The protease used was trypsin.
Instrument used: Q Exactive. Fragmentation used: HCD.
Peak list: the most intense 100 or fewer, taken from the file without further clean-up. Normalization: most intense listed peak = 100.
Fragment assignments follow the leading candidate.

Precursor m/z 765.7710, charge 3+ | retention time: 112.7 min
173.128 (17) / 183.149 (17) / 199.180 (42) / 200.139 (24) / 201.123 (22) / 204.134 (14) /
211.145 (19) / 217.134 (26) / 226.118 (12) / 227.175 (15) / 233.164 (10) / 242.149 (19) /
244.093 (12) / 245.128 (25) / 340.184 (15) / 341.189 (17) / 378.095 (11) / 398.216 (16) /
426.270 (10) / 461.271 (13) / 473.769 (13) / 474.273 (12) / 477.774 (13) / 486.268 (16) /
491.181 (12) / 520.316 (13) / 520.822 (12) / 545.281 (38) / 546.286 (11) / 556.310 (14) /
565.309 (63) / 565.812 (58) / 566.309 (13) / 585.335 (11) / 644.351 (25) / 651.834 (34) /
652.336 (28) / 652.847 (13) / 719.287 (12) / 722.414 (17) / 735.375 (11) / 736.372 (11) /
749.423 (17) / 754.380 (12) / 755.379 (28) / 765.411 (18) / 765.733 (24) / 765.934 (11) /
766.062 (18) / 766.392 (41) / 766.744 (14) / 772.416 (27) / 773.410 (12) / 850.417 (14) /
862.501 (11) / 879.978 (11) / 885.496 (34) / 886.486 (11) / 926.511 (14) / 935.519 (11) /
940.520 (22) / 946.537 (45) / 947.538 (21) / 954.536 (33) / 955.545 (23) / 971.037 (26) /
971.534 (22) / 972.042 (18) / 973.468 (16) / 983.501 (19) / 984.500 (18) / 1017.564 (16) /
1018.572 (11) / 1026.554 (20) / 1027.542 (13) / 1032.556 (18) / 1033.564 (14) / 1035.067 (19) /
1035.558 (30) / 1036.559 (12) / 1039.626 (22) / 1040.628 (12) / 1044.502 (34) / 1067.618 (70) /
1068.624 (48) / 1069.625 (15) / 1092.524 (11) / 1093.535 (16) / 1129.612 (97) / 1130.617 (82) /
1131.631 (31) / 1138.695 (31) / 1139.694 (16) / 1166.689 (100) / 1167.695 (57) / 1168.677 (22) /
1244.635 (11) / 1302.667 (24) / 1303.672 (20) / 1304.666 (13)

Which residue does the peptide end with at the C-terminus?
Lysine, symbol K.

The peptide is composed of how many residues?
The peptide is 21 residues long.

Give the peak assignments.
204.134 [y2 +GK]; 341.189 [y3 +H]; 398.216 [y4 +G]; 545.281 [y5 +F]; 644.351 [y6 +V]; 772.416 [y7 +Q]; 885.496 [y8 +L]; 1032.556 [y9 +F]; 1129.612 [y10 +P]; 565.309 [y10^2]; 935.519 [y17^2]; 971.037 [y18^2 +A]; 1035.067 [y19^2 +Q]; 227.175 [b2 +LL]; 426.270 [b4 +QA]; 954.536 [b9]; 477.774 [b9^2]; 1067.618 [b10 +I]; 1166.689 [b11 +V]; 755.379 [y7-NH3]; 926.511 [y17-H2O^2]; 1026.554 [y19-NH3^2]; 199.180 [a2]; 1039.626 [a10]; 1138.695 [a11]; 173.128 [internal IS-CO]; 201.123 [internal IS]; 217.134 [internal PF-CO]; 242.149 [internal LQ]; 245.128 [internal PF]; 486.268 [internal PFLQ]; 585.335 [internal PFLQV]; 546.286 [y5+i]; 565.812 [y10^2+i]; 566.309 [y10^2+2i]; 955.545 [b9+i]; 971.534 [y18^2+i]; 972.042 [y18^2+2i]; 1033.564 [y9+i]; 1040.628 [a10+i]; 1068.624 [b10+i]; 1069.625 [b10+2i]; 1130.617 [y10+i]; 1139.694 [a11+i]; 1167.695 [b11+i]

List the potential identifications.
{"LLQAISRDGIVPFLQVFGHGK": "very strong"}

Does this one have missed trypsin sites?
1 missed, following R7.

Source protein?
Solute carrier family 12 member 5 (Slc12a5, Q91V14), residues 532 to 552.